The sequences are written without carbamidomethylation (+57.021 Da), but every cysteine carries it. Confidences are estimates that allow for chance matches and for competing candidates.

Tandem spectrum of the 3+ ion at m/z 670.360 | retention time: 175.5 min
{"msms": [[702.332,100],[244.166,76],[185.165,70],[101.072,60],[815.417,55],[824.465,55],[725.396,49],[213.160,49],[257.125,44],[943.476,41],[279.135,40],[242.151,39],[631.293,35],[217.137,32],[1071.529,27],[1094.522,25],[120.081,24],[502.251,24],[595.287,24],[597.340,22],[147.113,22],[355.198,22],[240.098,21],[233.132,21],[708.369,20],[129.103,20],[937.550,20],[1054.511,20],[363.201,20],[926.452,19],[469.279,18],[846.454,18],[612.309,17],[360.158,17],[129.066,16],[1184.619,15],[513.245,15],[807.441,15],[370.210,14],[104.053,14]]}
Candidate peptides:
* LVAGQQQVLQQLAEEEPK via the M+1 peak [0.90]
Modifications: none | Chemical formula: C87H146N24O30 | Explained intensity: 77% | From protein: 1-phosphatidylinositol 4,5-bisphosphate phosphodiesterase beta-3 (PLCB3, Q01970) | Residues: 1150-1167 | Taxon: Homo sapiens | Observed mass: 2008.058 Da (M+1 peak)
Peak labels: 147.113 = y1+ +K | 244.166 = y2+ +P | 502.251 = y4+ +EE | 631.293 = y5+ +E | 702.332 = y6+ +A | 815.417 = y7+ +L | 943.476 = y8+ +Q | 1071.529 = y9+ +Q | 1184.619 = y10+ +L | 213.160 = b2+ +LV | 469.279 = b5+ +AGQ | 597.340 = b6+ +Q | 725.396 = b7+ +Q | 824.465 = b8+ +V | 937.550 = b9+ +L | 129.103 = y1-H2O+ | 355.198 = y3-H2O+ | 926.452 = y8-NH3+ | 1054.511 = y9-NH3+ | 708.369 = b7-NH3+ | 807.441 = b8-NH3+ | 185.165 = a2+ | 129.066 = internal-AG | 242.151 = internal-LQ | 257.125 = internal-QQ | 370.210 = internal-LQQ | 101.072 = imm. Q

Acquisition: Organism of origin: Homo sapiens. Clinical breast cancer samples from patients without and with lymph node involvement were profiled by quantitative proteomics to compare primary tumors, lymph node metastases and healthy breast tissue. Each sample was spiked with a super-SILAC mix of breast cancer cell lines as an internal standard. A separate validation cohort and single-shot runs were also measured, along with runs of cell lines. Sample conditions: strain: HMEC; material: cell line. Enzymatic digestion was performed using trypsin. MS/MS fragmentation: HCD.